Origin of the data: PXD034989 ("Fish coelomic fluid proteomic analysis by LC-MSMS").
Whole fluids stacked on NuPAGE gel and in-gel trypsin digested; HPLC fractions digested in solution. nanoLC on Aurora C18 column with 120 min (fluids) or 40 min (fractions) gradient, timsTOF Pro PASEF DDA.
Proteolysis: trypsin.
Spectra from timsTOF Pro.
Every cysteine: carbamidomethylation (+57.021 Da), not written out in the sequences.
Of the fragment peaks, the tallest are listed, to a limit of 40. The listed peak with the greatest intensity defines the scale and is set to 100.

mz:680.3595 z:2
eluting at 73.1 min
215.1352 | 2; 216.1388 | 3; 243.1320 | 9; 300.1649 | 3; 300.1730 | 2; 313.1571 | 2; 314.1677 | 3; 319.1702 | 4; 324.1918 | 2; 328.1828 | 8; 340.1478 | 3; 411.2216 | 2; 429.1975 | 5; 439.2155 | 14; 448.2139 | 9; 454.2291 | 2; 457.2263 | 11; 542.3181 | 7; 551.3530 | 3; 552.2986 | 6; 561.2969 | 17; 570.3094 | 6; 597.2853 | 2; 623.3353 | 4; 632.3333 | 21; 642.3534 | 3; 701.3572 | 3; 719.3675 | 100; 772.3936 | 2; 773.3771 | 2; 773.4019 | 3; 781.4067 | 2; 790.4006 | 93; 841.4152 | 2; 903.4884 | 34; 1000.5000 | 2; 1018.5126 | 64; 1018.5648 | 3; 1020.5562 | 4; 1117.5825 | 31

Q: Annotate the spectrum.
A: y7+ 719.3675; y8+ 790.4006; y10+ 1018.5126; y9+ 903.4884; y11+ 1117.5825; y6+ 632.3333; y5+ 561.2969; b4-H2O+ 439.2155; b4+ 457.2263; y4+ 448.2139; b2+ 243.1320; int(LVD) 328.1828; a5+ 542.3181; b5-H2O+ 552.2986; b5+ 570.3094; b6-H2O+ 623.3353; y3+ 319.1702; y7-H2O+ 701.3572; int(ALE) 314.1677; y8-H2O+ 772.3936; b3-H2O+ 324.1918; y10-H2O+ 1000.5000; y8-NH3+ 773.3771; a2+ 215.1352; b8-H2O+ 781.4067

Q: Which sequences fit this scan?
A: {"ELVDLASALESGR": "99%"}

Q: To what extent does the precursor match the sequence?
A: Calc. m/z 680.3594, error +0.2 ppm.

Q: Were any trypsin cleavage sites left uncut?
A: None present.